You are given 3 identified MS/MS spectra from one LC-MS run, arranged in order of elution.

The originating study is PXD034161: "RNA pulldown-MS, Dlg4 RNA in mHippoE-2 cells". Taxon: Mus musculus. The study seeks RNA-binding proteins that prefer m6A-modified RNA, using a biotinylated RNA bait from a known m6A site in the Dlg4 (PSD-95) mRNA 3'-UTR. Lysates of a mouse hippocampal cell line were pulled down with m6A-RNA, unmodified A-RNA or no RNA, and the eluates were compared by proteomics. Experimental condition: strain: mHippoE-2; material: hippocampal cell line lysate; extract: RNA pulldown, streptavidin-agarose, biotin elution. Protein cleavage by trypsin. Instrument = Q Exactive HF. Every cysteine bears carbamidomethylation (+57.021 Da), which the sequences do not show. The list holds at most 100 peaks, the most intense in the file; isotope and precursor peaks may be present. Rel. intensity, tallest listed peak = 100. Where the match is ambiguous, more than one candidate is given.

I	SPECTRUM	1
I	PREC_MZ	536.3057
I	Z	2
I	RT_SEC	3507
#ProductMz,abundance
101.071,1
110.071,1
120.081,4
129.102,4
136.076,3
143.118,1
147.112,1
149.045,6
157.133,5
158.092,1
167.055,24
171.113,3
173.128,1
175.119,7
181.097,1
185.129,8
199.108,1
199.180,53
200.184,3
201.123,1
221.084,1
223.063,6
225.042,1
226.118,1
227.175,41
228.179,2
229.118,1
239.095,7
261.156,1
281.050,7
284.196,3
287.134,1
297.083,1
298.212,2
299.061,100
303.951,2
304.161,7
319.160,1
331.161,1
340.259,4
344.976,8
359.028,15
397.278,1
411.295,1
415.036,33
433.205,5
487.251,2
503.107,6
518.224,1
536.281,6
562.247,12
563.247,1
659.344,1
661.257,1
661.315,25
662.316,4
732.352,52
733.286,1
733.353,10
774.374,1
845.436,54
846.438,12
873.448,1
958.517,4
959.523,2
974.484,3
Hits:
  LLIAVEEER (prob. 99%)
Calculated mass: 1070.5972 Da; Precursor error: -0.3 ppm; Measured neutral mass: 1070.597 Da
Peak labels:
- 143.118: internal AV-28
- 157.133: internal IA-28
- 158.092: y1-17
- 171.113: internal AV
- 175.119: y1
- 185.129: internal IA
- 199.180: a2
- 200.184: a2 13C
- 201.123: internal VE-28
- 227.175: b2
- 228.179: b2 13C
- 229.118: internal VE
- 284.196: internal IAV
- 287.134: y2-17
- 298.212: internal LIA
- 304.161: y2
- 331.161: y5^2
- 340.259: b3
- 397.278: internal LIAV
- 411.295: b4
- 433.205: y3
- 562.247: y4
- 563.247: y4 13C
- 661.315: y5
- 662.316: y5 13C
- 732.352: y6
- 733.353: y6 13C
- 845.436: y7
- 846.438: y7 13C
- 958.517: y8
- 959.523: y8 13C

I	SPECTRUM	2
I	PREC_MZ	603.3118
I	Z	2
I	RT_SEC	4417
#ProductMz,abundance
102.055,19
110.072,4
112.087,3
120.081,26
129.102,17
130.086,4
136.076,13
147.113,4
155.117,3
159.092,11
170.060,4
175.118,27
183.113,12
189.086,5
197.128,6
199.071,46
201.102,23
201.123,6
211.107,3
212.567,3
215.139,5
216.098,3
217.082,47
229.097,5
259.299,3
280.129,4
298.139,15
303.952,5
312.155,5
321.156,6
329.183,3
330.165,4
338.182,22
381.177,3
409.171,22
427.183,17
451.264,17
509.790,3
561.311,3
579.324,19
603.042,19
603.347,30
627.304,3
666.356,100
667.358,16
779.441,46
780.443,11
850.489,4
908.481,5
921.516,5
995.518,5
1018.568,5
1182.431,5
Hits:
  [Gln->pyro-Glu]-QVSELSQLYR (prob. 99%)
Calculated mass: 1204.6088 Da; Precursor error: +0.2 ppm; Measured neutral mass: 1204.609 Da
Peak labels:
- 102.055: imm(E)
- 112.087: imm(R-17)
- 136.076: imm(Y)
- 175.118: y1
- 183.113: a2
- 189.086: internal SE-28
- 199.071: internal SE-18
- 201.123: internal LS
- 211.107: b2
- 216.098: internal SQ
- 217.082: internal SE
- 280.129: b3-18
- 298.139: b3
- 312.155: internal SEL-18
- 321.156: y2-17
- 329.183: internal LSQ
- 330.165: internal SEL
- 338.182: y2
- 409.171: b4-18
- 427.183: b4
- 451.264: y3
- 561.311: y4-18
- 579.324: y4
- 627.304: b6
- 666.356: y5
- 667.358: y5 13C
- 779.441: y6
- 780.443: y6 13C
- 908.481: y7
- 995.518: y8

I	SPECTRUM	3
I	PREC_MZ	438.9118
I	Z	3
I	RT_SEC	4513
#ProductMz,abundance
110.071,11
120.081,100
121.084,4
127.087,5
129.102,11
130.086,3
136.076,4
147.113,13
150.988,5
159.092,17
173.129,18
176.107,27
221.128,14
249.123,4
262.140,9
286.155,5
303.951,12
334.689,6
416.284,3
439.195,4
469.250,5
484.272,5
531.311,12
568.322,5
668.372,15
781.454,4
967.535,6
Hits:
  FTVWLHGVLDK (prob. 99%)
Calculated mass: 1313.7132 Da; Precursor error: +0.3 ppm; Measured neutral mass: 1313.714 Da
Peak labels:
- 110.071: imm(H)
- 120.081: imm(F)
- 121.084: imm(F) 13C
- 129.102: y1-18
- 130.086: y1-17
- 147.113: y1
- 159.092: imm(W)
- 221.128: a2
- 249.123: b2
- 262.140: y2
- 286.155: internal VW
- 334.689: y6^2
- 484.272: y8^2
- 531.311: y5
- 668.372: y6
- 781.454: y7
- 967.535: y8